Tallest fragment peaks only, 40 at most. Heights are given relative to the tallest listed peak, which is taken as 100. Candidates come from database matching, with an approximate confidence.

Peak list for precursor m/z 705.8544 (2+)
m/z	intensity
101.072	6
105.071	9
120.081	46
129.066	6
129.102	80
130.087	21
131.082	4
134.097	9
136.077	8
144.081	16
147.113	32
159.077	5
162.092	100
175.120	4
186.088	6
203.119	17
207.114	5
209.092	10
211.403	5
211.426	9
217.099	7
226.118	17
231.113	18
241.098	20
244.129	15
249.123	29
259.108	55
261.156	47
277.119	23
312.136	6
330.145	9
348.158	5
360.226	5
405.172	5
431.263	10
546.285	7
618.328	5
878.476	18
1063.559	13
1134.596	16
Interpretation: [Acetyl]-FSAGQGFKDAVNK
P(correct): 90%
Modified residues: acetylation on the N-terminus; Calculated mass: 1409.6939 Da; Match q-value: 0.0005; Species: Cupriavidus necator
Fragment ions:
101.072	6	Q immonium
105.071	9	none
120.081	46	F immonium
129.066	6	AG internal
129.102	80	y1-H2O+
130.087	21	y1-NH3+
131.082	4	SA-CO internal
134.097	9	none
136.077	8	none
144.081	16	none
147.113	32	y1+
159.077	5	SA internal
162.092	100	a1+
175.120	4	none
186.088	6	GQ internal
203.119	17	none
207.114	5	none
209.092	10	none
211.403	5	none
211.426	9	none
217.099	7	none
226.118	17	none
231.113	18	none
241.098	20	none
244.129	15	y2-NH3+
249.123	29	a2+
259.108	55	b2-H2O+
261.156	47	y2+
277.119	23	b2+
312.136	6	none
330.145	9	b3-H2O+
348.158	5	b3+
360.226	5	y3+
405.172	5	b4+
431.263	10	y4+
546.285	7	y5+
618.328	5	none
878.476	18	y8+
1063.559	13	y10+
1134.596	16	y11+

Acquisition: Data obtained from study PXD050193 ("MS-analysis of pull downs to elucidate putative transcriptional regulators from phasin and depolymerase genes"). Sample origin: Cupriavidus necator H16. Experimental condition: strain: Re2058/pCB113 (derived from H16); material: promoter pull-down eluate from crude protein extract; medium: mineral salts medium with canola oil and urea; treatment: promoter DNA pull-down. Digestion of the proteins employed trypsin. Measurements were performed with Q Exactive HF as the instrument. Processing: isotope clusters collapsed and converted to charge 1; other peaks left as measured.